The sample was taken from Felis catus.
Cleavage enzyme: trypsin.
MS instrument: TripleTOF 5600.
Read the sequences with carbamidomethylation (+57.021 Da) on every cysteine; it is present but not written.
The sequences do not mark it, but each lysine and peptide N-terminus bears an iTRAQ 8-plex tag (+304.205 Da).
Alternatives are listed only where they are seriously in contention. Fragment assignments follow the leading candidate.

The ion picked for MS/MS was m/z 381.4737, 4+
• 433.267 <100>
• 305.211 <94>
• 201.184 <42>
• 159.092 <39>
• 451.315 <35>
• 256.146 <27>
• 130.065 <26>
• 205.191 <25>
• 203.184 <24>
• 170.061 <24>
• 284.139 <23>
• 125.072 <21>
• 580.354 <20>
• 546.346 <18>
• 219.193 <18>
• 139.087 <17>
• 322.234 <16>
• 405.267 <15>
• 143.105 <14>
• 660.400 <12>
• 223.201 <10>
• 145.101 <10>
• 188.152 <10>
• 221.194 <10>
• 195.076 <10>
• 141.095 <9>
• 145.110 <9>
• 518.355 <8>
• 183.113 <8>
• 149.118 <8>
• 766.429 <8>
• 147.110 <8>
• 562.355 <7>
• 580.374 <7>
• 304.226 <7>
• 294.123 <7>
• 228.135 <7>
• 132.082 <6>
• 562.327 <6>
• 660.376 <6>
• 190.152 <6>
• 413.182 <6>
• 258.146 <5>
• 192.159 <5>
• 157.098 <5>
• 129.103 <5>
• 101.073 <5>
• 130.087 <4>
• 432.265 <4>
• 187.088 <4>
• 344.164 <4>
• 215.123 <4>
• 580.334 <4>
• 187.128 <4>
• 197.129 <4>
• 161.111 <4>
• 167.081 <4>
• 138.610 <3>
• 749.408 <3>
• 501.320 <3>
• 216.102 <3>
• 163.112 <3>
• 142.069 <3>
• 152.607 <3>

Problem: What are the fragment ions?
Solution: 451.315 is y1 +K | 580.354 is y2 +E | 766.429 is y3 +W | 433.267 is b1 +Q | 546.346 is b2 +L | 660.400 is b3 +N | 562.355 is y2-H2O | 749.408 is y3-NH3 | 405.267 is a1 | 518.355 is a2 | 159.092 is W immonium | 305.211 is intact tag

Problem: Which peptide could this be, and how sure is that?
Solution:
1. QLNPWEK 0.99

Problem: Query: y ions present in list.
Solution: y1, y2 and y3.

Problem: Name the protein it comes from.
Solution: ATP synthase complex subunit 8 (ATPase8, Q7HLH2), residues 47 to 53.

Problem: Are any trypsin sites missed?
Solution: No missed sites.